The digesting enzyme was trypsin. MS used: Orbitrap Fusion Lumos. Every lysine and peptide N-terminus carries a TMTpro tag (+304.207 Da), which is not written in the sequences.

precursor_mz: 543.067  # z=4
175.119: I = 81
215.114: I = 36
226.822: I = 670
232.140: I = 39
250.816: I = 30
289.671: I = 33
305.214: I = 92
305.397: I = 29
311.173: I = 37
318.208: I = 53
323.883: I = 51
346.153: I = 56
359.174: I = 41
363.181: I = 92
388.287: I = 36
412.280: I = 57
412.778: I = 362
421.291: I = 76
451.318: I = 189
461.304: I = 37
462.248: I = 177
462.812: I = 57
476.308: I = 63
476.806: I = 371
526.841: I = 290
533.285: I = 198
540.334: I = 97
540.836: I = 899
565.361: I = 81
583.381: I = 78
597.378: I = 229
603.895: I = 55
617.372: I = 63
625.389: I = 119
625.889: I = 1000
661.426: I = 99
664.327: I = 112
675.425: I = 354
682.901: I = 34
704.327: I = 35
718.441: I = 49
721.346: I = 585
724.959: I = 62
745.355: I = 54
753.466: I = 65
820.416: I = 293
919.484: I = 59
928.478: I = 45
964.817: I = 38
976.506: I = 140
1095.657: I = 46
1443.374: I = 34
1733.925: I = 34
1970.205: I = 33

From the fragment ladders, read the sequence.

Precursor m/z = 543.067, charge = 4+, neutral mass = 2168.239 Da.

From a start of water plus a proton (19.018), the y ions read from the C-terminal end:
y1 175.119: +156.101 = R
y2 232.140: +57.021 = G
y3 363.181: +131.041 = M
y4 462.248: +99.067 = V
y5 533.285: +71.037 = A
y6 664.327: +131.042 = M
y7 721.346: +57.019 = G
y8 820.416: +99.070 = V
y9 919.484: +99.068 = V
y10 976.506: +57.022 = G
Gap between the last y ion and the whole peptide (MH+): 1192.74 = unidentified residues

Partial sequence: {1192.74}GVVGMAVMGR.

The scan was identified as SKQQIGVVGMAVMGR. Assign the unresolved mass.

1192.74 = (+304.21)-SK(+304.21)QQI (calculated 1192.743)
Whole peptide: calculated 2168.242 Da, measured 2168.239.

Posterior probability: 99%
Peaks accounted for:
y1 175.119
y2 232.140
y3 363.181
y4 462.248
y5 533.285
y6 664.327
y7 721.346
y8 820.416
y9 919.484
y10 976.506
b2^2+ 412.778
b3^2+ 476.806
b4^2+ 540.836
b5^2+ 597.378
b6^2+ 625.889
b7^2+ 675.425
b8^2+ 724.959
b9^2+ 753.466
y2-NH3 215.114
y3-NH3 346.153
y7-NH3 704.327
b6-NH3^2+ 617.372
internal VGMA 359.174
cleaved tag 305.214